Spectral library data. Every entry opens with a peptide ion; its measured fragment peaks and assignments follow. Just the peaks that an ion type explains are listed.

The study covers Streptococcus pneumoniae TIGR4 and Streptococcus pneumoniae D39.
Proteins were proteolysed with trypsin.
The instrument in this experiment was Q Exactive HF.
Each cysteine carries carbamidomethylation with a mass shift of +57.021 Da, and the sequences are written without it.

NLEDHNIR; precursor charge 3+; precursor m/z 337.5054
86.10 86 immonium L/I
87.06 30 a1
88.04 13 immonium D
102.05 17 immonium E
175.12 55 y1
270.16 62 y4(2+)
288.20 40 y2
327.67 25 y5(2+)
383.19 87 y6-18(2+)
402.24 100 y3
539.30 16 y4
Assignment confidence: very high, 99%

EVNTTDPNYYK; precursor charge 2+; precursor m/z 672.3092
129.10 38 y1-18
130.09 10 y1-17
136.08 14 immonium Y
147.11 19 y1
201.12 100 a2
211.11 16 b2-18
229.12 36 b2
310.18 13 y2
325.15 10 b3-18
327.13 12 internal DPN
426.20 10 b4-18
473.24 15 y3
684.33 71 y5
799.37 11 y6
900.42 13 y7
Assignment confidence: very high, 99%

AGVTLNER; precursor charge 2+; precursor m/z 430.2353
72.08 100 immonium V
86.10 28 immonium L/I
101.07 7 a2
112.09 3 immonium R-17
157.10 5 internal GV
173.13 7 internal VT-28
175.12 21 y1
183.11 9 internal VT-18
187.14 11 internal TL-28
197.13 3 internal TL-18
201.12 7 internal VT
215.14 4 internal TL
228.14 9 b3
240.13 4 internal GVT-18
244.09 3 internal NE
258.14 5 internal GVT
304.16 5 y2
311.17 4 b4-18
329.18 5 b4
401.18 6 y3-17
418.20 24 y3
531.29 16 y4
632.33 39 y5
Assignment confidence: very high, 99%